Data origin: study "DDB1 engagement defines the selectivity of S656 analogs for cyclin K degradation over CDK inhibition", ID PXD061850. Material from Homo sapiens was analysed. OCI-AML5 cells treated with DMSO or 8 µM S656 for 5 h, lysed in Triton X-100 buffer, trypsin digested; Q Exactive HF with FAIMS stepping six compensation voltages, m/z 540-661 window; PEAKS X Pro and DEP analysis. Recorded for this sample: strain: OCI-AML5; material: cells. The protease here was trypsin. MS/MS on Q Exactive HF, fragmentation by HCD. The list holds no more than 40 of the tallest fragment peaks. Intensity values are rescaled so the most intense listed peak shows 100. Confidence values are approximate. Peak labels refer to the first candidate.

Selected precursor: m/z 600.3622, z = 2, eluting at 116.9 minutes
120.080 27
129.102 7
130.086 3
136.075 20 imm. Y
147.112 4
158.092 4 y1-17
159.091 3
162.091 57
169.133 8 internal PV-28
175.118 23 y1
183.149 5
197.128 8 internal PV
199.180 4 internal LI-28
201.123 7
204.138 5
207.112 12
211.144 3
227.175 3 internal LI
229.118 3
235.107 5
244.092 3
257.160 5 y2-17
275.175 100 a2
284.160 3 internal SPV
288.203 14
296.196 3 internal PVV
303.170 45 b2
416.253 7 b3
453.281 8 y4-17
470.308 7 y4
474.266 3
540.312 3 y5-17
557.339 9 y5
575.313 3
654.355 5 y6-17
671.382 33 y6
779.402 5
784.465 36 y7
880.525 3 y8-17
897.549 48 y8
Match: [Delta:H(2)C(2)]-LYLINSPVVR [favoured, 80%]
Measured neutral mass: 1198.710 Da